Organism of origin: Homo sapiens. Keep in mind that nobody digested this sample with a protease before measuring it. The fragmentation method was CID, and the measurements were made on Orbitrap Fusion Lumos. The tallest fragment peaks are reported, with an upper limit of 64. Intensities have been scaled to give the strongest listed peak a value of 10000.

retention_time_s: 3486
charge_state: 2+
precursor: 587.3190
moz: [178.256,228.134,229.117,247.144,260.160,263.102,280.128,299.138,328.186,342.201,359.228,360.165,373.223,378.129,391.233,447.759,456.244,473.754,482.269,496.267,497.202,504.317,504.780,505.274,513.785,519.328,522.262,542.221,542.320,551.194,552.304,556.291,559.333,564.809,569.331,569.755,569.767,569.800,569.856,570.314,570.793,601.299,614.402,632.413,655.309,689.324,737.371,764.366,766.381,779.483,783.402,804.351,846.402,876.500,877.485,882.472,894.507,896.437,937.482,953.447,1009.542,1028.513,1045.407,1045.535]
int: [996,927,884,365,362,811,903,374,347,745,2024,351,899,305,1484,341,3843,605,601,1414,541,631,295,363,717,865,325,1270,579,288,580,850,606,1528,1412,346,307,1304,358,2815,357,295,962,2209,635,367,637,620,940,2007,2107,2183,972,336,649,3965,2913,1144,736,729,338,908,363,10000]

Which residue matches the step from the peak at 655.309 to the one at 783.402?
The match is lysine (K): gap 128.093, residue mass 128.095.

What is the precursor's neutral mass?
1172.623 Da [(m/z − 1.00728) × 2].

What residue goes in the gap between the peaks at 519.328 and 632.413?
The gap amounts to 113.085; the matching residue is leucine or isoleucine (L/I) at residue mass 113.084.

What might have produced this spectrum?
1. KYVKIFDNF (prob. 0.99)

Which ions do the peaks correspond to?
{"y2": 280.128, "y4": 542.221, "y5": 655.309, "y6": 783.402, "y7": 882.472, "y8": 1045.535, "b3": 391.233, "b4": 519.328, "b5": 632.413, "b6": 779.483, "b7": 894.507, "b7^2": 447.759, "b8^2": 504.780, "y2-NH3": 263.102, "y3-NH3": 378.129, "y6-NH3": 766.381, "y8-NH3": 1028.513, "b3-H2O": 373.223, "b5-H2O": 614.402, "b7-H2O": 876.500, "b7-NH3": 877.485, "b8-NH3^2": 496.267, "internal YVKI": 504.317}

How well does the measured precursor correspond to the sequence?
A theoretical m/z of 587.3188 puts the error at +0.4 ppm.

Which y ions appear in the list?
y2, y4, y5, y6, y7 and y8.